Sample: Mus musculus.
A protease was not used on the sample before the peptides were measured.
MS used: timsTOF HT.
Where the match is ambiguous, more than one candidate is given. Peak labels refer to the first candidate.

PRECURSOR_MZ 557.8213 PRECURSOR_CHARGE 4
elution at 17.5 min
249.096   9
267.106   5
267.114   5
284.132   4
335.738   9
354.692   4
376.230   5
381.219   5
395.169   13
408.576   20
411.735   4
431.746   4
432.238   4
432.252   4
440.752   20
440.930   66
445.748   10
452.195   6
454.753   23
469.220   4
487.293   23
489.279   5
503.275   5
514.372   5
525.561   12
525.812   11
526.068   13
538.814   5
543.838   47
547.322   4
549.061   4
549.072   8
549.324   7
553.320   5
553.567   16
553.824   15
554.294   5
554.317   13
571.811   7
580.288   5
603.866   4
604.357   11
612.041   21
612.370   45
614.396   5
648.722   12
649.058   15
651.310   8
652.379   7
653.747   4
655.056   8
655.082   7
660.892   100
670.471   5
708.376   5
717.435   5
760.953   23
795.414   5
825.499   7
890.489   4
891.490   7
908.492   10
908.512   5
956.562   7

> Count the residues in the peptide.
The peptide has 19 residues.

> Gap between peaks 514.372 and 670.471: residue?
A residue mass of 156.101, that of arginine (R), matches the observed gap of 156.099.

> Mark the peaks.
y4: 514.372
y5 +R: 670.471
y5^2: 335.738
y8^2 +TSD: 487.293
y9^2 +I: 543.838
y10^2 +H: 612.370
y10^3: 408.576
y11^2 +P: 660.892
y11^3: 440.930
y12^2 +I: 717.435
y13^2 +S: 760.953
y16^3 +GKK: 612.041
y18^4 +HQ: 525.561
b2 +(ac)-SH: 267.106
b3 +Q: 395.169
b4 +G: 452.195
b5 +K: 580.288
b6 +K: 708.376
b6^2: 354.692
b7 +S: 795.414
b8 +I: 908.492
b8^2: 454.753
b9^2 +P: 503.275
b10^2 +H: 571.811
y8-NH3: 956.562
y11-NH3^2: 652.379
b2-H2O: 249.096
b8-H2O: 890.489
b8-H2O^2: 445.748
precursor-H2O^4: 553.320
precursor-NH3^4: 553.567
internal PHITSD: 651.310
y18^4 iso1: 525.812

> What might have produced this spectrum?
(ac)-SHQGKKSIPHITSDRLLIR
Confidence in the match: 0.99